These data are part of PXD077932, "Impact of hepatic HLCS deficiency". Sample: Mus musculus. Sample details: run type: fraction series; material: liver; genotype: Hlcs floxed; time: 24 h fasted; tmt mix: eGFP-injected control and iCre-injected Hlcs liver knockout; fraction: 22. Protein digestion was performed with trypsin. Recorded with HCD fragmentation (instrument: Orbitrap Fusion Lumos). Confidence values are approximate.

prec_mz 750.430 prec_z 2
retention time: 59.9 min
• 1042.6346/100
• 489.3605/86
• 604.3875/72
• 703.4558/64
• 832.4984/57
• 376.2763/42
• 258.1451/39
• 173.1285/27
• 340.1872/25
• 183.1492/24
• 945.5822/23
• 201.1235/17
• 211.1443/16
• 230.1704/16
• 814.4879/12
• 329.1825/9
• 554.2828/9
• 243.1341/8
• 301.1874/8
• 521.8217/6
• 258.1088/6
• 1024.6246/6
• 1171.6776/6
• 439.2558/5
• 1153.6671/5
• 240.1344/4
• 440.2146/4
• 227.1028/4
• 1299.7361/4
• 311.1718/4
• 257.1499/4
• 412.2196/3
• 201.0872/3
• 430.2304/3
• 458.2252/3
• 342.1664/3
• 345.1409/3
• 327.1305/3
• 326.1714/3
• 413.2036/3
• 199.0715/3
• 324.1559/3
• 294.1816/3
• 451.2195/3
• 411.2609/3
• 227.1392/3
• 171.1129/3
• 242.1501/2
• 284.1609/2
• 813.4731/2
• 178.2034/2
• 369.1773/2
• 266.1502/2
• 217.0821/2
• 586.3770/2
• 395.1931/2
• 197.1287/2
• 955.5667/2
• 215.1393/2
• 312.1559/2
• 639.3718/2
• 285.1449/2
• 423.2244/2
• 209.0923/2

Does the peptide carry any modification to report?
Reportable modification: yes; a TMT 6/10/11-plex tag on K12.

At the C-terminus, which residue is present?
Lysine, i.e. K.

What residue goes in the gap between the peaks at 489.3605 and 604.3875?
Taking the difference yields 115.0270, in agreement with aspartate (D), residue mass 115.0269.

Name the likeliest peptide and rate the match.
SLGAEPLEVDLK[TMT6plex]
Probability correct: 0.99
Runners-up: none in contention

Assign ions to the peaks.
376.28 = y1, 489.36 = y2, 604.39 = y3, 703.46 = y4, 832.50 = y5, 945.58 = y6, 1042.63 = y7, 521.82 = y7²⁺, 1171.68 = y8, 1299.74 = y10, 201.12 = b2, 258.15 = b3, 329.18 = b4, 458.23 = b5, 586.38 = y3-H2O, 814.49 = y5-H2O, 1024.62 = y7-H2O, 1153.67 = y8-H2O, 240.13 = b3-H2O, 311.17 = b4-H2O, 440.21 = b5-H2O, 173.13 = a2, 301.19 = a4, 430.23 = a5, 171.11 = LG internal, 183.15 = PL-CO internal, 201.09 = AE internal, 209.09 = EP-H2O internal, 211.14 = PL internal, 215.14 = LE-CO internal, 227.10 = EP internal, 242.15 = LGA internal, 243.13 = LE internal, 258.11 = GAE internal, 340.19 = EPL internal, 439.26 = PLEV internal, 554.28 = PLEVD internal, 230.17 = whole tag